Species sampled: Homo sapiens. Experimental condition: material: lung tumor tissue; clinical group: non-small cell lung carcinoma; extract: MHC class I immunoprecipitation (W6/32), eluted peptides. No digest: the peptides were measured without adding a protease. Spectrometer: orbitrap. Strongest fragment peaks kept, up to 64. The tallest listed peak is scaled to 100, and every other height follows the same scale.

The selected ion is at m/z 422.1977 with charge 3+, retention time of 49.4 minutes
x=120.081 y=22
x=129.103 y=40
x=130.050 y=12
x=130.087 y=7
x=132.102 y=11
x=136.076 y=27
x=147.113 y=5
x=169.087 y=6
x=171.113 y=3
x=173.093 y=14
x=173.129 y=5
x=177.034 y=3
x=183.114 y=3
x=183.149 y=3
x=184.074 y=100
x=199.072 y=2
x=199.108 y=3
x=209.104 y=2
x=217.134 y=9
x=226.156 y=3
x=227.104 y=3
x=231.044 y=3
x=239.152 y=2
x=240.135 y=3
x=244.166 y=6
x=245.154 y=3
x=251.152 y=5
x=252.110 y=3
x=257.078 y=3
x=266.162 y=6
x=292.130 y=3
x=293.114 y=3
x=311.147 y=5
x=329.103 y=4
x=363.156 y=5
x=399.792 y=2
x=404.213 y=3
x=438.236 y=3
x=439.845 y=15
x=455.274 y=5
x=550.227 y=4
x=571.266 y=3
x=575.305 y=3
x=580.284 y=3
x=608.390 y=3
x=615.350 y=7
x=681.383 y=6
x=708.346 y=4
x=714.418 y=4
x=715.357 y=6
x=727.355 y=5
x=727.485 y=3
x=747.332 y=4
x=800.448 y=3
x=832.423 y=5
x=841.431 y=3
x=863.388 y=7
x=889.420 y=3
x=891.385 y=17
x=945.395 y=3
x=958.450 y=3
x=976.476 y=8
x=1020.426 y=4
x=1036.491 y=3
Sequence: MPFDQAHKQY
Reliability: probable, 90%
Calculated mass: 1263.5706 Da; Mass error: +0.5 ppm; Intensity explained: 14%; Residues the ladder does not order: M1-P2, D4-A6, K8-Y10
What each peak is: imm. F (120.081); imm. Y (136.076); y2-18 (292.130); y2-17 (293.114); y3 (438.236); y4 (575.305); y7 (889.420); y8 (1036.491)